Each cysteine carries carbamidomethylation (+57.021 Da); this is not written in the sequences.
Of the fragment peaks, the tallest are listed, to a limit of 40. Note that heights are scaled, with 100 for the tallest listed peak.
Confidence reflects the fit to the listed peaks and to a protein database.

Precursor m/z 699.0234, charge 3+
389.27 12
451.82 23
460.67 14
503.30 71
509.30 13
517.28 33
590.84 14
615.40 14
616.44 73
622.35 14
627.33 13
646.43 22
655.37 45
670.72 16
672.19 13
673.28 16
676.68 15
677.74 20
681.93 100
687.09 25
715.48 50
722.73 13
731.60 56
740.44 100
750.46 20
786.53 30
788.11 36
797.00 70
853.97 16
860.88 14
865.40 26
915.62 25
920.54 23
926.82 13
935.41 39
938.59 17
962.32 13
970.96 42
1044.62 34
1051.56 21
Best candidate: HEQNIQTSIEEAVLNYAK[+8.0142] [99%]
Molecular formula: C84[13C]6H143N23[15N]2O32
Theoretical neutral mass: 2094.0473 Da
Share of listed intensity explained: 80%
Backbone bonds with an ion: 13 of 17
From protein: Orotidine 5'-phosphate decarboxylase (pyrF, A6QGA5)
Organism: Staphylococcus aureus
Observed mass: 2094.048 Da
Ions assigned: 389.27 (y3); 503.30 (y4); 509.30 (b4); 517.28 (b9-H2O²⁺); 590.84 (b10²⁺); 616.44 (y5); 622.35 (b5); 646.43 (b11-H2O²⁺); 655.37 (b11²⁺); 681.93 (b12-H2O²⁺); 715.48 (y6); 731.60 (b13-H2O²⁺); 740.44 (b13²⁺); 750.46 (b6); 786.53 (y7); 788.11 (b14-H2O²⁺); 797.00 (b14²⁺); 853.97 (b15²⁺); 915.62 (y8); 920.54 (b8-H2O); 935.41 (b16²⁺); 938.59 (b8); 970.96 (b17²⁺); 1044.62 (y9); 1051.56 (b9)

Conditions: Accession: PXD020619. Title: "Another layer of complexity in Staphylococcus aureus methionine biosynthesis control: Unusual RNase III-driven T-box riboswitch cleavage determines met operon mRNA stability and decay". The sample was sourced from Staphylococcus aureus subsp. aureus str. Newman. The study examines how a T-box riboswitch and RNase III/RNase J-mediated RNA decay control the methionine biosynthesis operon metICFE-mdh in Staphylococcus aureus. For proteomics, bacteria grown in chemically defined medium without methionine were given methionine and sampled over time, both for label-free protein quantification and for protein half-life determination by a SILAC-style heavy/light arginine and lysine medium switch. Proteins were proteolysed with trypsin. Fragmentation type: CID. Fragments were measured at unit resolution, so match them within 0.5 m/z.